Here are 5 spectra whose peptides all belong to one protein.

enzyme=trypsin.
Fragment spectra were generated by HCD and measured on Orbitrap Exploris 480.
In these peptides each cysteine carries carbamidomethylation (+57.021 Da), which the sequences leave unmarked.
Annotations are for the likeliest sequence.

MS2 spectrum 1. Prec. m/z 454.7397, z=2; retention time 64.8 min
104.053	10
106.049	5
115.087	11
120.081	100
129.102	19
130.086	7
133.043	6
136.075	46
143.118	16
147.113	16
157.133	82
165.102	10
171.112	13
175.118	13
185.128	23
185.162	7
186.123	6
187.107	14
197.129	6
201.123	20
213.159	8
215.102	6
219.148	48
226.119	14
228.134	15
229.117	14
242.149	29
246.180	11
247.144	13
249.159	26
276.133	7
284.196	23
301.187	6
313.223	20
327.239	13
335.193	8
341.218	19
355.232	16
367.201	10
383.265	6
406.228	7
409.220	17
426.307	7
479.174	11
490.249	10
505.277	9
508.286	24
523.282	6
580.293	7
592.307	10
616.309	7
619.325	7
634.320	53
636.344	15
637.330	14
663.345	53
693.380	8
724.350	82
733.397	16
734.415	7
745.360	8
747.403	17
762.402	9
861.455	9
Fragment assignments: y1+ (147.113); y2+ (246.180); y4+ (490.249); y6+ (724.350); b2+ (185.128); y1-H2O+ (129.102); y1-NH3+ (130.086); a2+ (157.133); int(SFDE) (479.174); Imm-F (120.081)
Proposed peptides:
#1 ALSFDEVK [0.98]
Looks chimeric with: FVAWATSK [z=2] - b2+ (247.144); y3+ (335.193); y4+ (406.228); y5+ (592.307); y6+ (663.345)

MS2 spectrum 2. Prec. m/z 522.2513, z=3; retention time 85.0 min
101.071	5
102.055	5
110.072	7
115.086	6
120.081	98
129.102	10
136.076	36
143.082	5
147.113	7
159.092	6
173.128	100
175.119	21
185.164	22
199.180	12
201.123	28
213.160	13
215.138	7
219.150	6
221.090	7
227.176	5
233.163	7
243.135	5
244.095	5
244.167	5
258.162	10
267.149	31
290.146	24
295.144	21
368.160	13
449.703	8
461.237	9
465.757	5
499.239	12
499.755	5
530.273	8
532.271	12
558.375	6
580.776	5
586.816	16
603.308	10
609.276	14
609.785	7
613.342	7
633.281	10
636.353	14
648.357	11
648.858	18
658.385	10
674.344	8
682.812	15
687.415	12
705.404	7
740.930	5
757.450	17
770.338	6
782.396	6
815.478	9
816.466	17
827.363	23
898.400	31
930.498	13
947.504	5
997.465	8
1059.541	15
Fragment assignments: y1+ (175.119); y2+ (290.146); y5+ (633.281); y6+ (770.338); y7+ (827.363); y8+ (898.400); y8++ (449.703); y9+ (997.465); y9++ (499.239); y10++ (580.776); y11++ (609.276); y12++ (682.812); b2+ (201.123); a2+ (173.128); int(GY) (221.090); int(FGY) (368.160); Imm-H (110.072); Imm-F (120.081); Imm-Y (136.076)
Proposed peptides:
#1 SLFGYVAGHDLDDR [0.99]
Looks chimeric with: FFVLEDQEAALKR [z=3] - b2+ (295.144); y5+ (558.375); y6+ (687.415); y7+ (815.478); y8+ (930.498); y9+ (1059.541)

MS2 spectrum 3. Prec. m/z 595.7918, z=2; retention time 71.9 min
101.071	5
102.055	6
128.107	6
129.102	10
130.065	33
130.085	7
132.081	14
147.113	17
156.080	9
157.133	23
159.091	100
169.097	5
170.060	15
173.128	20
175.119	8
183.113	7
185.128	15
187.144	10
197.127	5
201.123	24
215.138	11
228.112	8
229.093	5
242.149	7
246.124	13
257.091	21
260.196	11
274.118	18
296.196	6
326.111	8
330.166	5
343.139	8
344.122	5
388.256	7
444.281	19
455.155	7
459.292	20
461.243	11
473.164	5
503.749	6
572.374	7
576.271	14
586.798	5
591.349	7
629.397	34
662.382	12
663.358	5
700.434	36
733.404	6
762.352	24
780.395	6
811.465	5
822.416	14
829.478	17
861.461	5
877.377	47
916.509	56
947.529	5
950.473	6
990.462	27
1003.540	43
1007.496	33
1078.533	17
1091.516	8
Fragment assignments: y1+ (175.119); y4+ (461.243); y5+ (576.271); y6+ (762.352); y7+ (877.377); y8+ (990.462); y9+ (1091.516); b2+ (201.123); b2-H2O+ (183.113); b3-H2O+ (296.196); a2+ (173.128); int(TID) (330.166); Imm-Q (101.071); Imm-W (159.091)
Proposed peptides:
#1 VTIDWDTGQR [0.99]
Looks chimeric with: WSSEAGLAQLK [z=2] - y1+ (147.113); y2+ (260.196); b2+ (274.118); y3+ (388.256); y4+ (459.292); y5+ (572.374); y6+ (629.397); y7+ (700.434); y8+ (829.478); y9+ (916.509); y10+ (1003.540)

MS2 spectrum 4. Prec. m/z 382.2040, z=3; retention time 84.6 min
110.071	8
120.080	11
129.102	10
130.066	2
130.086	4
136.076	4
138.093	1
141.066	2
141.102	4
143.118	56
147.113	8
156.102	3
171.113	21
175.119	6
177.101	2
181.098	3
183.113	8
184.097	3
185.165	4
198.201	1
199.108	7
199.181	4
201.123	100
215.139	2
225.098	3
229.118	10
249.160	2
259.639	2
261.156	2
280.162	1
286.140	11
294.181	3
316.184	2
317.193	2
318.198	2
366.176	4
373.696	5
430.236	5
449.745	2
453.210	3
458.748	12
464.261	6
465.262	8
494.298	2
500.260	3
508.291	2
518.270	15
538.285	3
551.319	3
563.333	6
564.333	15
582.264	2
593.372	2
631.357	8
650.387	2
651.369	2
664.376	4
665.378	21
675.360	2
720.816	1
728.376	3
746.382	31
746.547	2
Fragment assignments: y1+ (147.113); y2+ (294.181); y4+ (518.270); y4++ (259.639); y5+ (631.357); y5++ (316.184); y6+ (746.382); y6++ (373.696); y7++ (430.236); y8++ (458.748); b2+ (229.118); b3+ (286.140); y1-H2O+ (129.102); y1-NH3+ (130.086); y4-H2O+ (500.260); y6-H2O+ (728.376); y8-H2O++ (449.745); a2+ (201.123); int(LG-CO) (143.118); int(LG) (171.113); int(HS) (225.098); int(DIH) (366.176); int(DIHS) (453.210); Imm-H (110.071); Imm-F (120.080)
Proposed peptides:
#1 DLGLDIHSFK [0.99]

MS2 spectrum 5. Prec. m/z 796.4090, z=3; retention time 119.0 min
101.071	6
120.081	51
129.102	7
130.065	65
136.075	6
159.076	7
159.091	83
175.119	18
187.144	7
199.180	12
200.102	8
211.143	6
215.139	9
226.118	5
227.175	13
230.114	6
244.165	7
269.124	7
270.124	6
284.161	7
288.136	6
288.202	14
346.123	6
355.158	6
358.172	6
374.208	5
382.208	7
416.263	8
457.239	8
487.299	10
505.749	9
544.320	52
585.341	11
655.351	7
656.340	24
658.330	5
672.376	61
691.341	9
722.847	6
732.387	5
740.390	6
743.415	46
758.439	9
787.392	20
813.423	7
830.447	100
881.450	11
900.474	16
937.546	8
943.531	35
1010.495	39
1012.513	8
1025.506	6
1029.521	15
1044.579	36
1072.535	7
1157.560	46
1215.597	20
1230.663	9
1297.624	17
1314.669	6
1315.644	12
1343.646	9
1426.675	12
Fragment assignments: y1+ (175.119); y2+ (288.202); y3+ (416.263); y4+ (487.299); y5+ (544.320); y6+ (672.376); y7+ (743.415); y8+ (830.447); y9+ (943.531); y10+ (1044.579); y11+ (1230.663); b2+ (211.143); b3+ (374.208); b6+ (656.340); b8+ (881.450); b9+ (1010.495); b10+ (1157.560); b11+ (1343.646); y6-NH3+ (655.351); y8-NH3+ (813.423); b12-H2O+ (1426.675); a11+ (1315.644); int(SA) (159.076); int(TL-CO) (187.144); int(AQ) (200.102); int(TL) (215.139); int(PQ) (226.118); int(WT-H2O) (270.124); int(WT) (288.136); Imm-Q (101.071); Imm-F (120.081); Imm-Y (136.075); Imm-W (159.091)
Proposed peptides:
#1 IPYPANPQEFWTLSAQGAQLR [0.99]

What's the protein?
site-specific DNA-methyltransferase (adenine-specific) (RL4665, Q1MA91, Rhizobium johnstonii).

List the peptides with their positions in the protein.
DLGLDIHSFK (71-80), SLFGYVAGHDLDDR (249-262), VTIDWDTGQR (352-361), IPYPANPQEFWTLSAQGAQLR (922-942), ALSFDEVK (1014-1021).

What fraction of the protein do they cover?
Coverage 6% (63/1048 residues).